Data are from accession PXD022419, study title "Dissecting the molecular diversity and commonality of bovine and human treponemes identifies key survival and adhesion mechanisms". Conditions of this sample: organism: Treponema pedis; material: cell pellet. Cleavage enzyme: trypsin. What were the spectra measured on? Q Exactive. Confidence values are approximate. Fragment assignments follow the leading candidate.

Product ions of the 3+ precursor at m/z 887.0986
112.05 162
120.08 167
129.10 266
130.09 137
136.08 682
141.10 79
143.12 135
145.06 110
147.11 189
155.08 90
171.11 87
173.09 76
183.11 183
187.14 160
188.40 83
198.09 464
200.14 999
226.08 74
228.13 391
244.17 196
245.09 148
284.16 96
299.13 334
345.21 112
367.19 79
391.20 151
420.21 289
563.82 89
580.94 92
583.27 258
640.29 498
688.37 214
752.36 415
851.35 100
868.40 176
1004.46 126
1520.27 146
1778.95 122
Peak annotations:
ion	m/z
y1-H2O	129.10
y1-NH3	130.09
immonium Y	136.08
int(IG-CO)	143.12
y1	147.11
int(AT-H2O)	155.08
int(IG)	171.11
int(AT)	173.09
a2	200.14
b2	228.13
y2	244.17
int(PM(ox))	245.09
y3	345.21
b3	391.20
y6-CH4SO	688.37
y6	752.36
y17-NH3 2+	868.40
Likeliest peptide: NLYTINMGATAIGTGINSDPM(ox)YTPK
Reliability: 0.90
Also possible: -
PTMs: oxidation on M21
Formula: C115H183N29O39S2
Error: +2.6 ppm
Protein match: Aspartate ammonia-lyase (aspA, S6A927)
Order taken from the database: N1-L2, T4-D19, P20-Y22